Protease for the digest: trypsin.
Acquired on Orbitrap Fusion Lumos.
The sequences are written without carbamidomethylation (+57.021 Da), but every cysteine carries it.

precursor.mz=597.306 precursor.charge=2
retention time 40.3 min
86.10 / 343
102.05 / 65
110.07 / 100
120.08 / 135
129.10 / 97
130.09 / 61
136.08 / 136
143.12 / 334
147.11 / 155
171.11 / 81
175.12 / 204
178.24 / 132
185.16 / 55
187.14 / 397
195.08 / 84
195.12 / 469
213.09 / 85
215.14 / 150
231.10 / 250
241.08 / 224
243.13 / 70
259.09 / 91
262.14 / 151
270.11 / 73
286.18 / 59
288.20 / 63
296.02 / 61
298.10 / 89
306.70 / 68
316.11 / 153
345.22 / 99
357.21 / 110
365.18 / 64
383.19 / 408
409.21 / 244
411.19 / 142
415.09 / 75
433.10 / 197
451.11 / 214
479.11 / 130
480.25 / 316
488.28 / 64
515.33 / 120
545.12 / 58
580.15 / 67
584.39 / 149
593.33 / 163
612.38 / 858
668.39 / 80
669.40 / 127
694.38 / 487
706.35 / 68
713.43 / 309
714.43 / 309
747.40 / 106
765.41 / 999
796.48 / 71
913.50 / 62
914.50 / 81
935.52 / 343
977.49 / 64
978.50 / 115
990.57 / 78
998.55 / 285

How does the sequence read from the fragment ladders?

Precursor m/z = 597.306, charge = 2+, neutral mass = 1192.597 Da.

y ions: C-terminus first, starting mass water plus a proton (19.018):
y1 147.11: +128.09 = K
y2 262.14: +115.03 = D
y3 409.21: +147.07 = F
y4 480.25: +71.04 = A
y5 593.33: +113.08 = L/I
y6 694.38: +101.05 = T
y7 765.41: +71.03 = A
y9 935.52: +170.11 = a mass that would fit A + V, or G + L/I
MH+ - last y ion: 258.08 = tentatively E + E

b series from the N-terminal end, starting value H+ (1.007):
b2 259.09: +258.08 = tentatively E + E
b3 316.11: +57.02 = G

Given the precursor mass, the b ion at 316.11 and the y ion at 765.41 break bonds that are 113.09 apart: L/I

These singly charged ions give only part of the sequence: {258.08}GLATLAFDK. Read L as L or I.

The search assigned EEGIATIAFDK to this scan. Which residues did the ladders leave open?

258.08: EE, 258.085 by calculation
Its calculated mass is 1192.598 Da, and the precursor gives 1192.597.

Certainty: 0.99
Fragment ions: 86.10 [immonium L/I], 102.05 [a1+], 120.08 [immonium F], 129.10 [y1-H2O+], 130.09 [y1-NH3+], 147.11 [y1+], 231.10 [a2+], 241.08 [b2-H2O+], 259.09 [b2+], 262.14 [y2+], 286.18 [internal-IAT], 298.10 [b3-H2O+], 316.11 [b3+], 357.21 [internal-ATIA], 409.21 [y3+], 411.19 [b4-H2O+], 480.25 [y4+], 593.33 [y5+], 694.38 [y6+], 747.40 [y7-H2O+], 765.41 [y7+], 935.52 [y9+]